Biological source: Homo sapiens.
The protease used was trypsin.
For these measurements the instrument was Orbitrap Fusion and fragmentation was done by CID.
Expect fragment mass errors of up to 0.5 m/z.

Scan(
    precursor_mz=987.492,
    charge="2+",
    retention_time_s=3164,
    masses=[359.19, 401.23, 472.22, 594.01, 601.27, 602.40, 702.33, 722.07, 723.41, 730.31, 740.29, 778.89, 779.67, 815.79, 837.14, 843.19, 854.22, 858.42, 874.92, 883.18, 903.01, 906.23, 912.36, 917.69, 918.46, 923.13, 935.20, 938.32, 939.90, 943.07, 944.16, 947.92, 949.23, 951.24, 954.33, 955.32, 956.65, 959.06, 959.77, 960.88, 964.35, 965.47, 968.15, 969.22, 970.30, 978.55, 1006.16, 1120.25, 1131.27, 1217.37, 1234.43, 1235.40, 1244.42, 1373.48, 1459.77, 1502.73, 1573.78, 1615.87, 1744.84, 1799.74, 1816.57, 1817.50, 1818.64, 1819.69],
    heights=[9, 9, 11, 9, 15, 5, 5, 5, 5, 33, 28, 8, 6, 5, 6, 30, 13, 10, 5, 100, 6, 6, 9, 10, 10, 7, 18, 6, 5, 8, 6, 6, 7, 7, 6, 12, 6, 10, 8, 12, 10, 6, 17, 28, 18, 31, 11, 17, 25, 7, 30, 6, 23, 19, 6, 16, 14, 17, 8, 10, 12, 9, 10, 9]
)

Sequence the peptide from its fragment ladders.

The neutral mass is 1972.969 Da for the 2+ precursor at m/z 987.492.

y series, C-terminal end first, starting from the mass of water plus a proton (19.018):
y 401.23: +382.21 = an unresolved gap
y 740.29: +339.06 = an unresolved gap
y 854.22: +113.93 = N
y 968.15: +113.93 = N
y 1131.27: +163.12 = Y
y 1244.42: +113.15 = L/I
y 1373.48: +129.06 = E
y 1502.73: +129.25 = E
From the final y ion to the whole peptide (MH+): 471.25 = a gap that fits E + L/I, or N + Q, after taking off the terminal +229.16 (order open)

b-ion ladder, read starting at the N-terminus, from a single proton (1.007):
b1 359.19: +358.18 = E with the terminal +229.16
b2 472.22: +113.03 = L/I
b3 601.27: +129.05 = E
b4 730.31: +129.04 = E
b5 843.19: +112.88 = L/I
b6 1006.16: +162.97 = Y
b7 1120.25: +114.09 = N
b8 1234.43: +114.18 = N
b10 1459.77: +225.34 = a gap that fits P + Q (order open)
b11 1573.78: +114.01 = N
b13 1799.74: +225.96 = a gap that fits E + P, or L/I + L/I (order open)
From the final b ion to the whole peptide (MH+ minus water): 156.23 = R

These steps get as far as (tmt)-ELEELYNN[gap 225.34]N[gap 225.96]R, leaving the gaps open. Read L as L or I.

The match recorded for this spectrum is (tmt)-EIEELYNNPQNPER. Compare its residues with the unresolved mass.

The gap of 225.34 is PQ, calculated 225.111.
The gap of 225.96 is PE, calculated 226.095.
Total: 1972.969 Da calculated, 1972.969 Da from the precursor.

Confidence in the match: 0.99
Peak labels: 359.19 b1+, 401.23 y3+, 472.22 b2+, 601.27 b3+, 602.40 b3+ M+1, 702.33 a4+, 722.07 y6-H2O+, 730.31 b4+, 740.29 y6+, 837.14 y7-NH3+, 843.19 b5+, 854.22 y7+, 951.24 y8-NH3+, 968.15 y8+, 978.55 parent-H2O++, 1006.16 b6+, 1120.25 b7+, 1131.27 y9+, 1217.37 b8-NH3+, 1234.43 b8+, 1235.40 b8+ M+1, 1244.42 y10+, 1373.48 y11+, 1459.77 b10+, 1502.73 y12+, 1573.78 b11+, 1799.74 b13+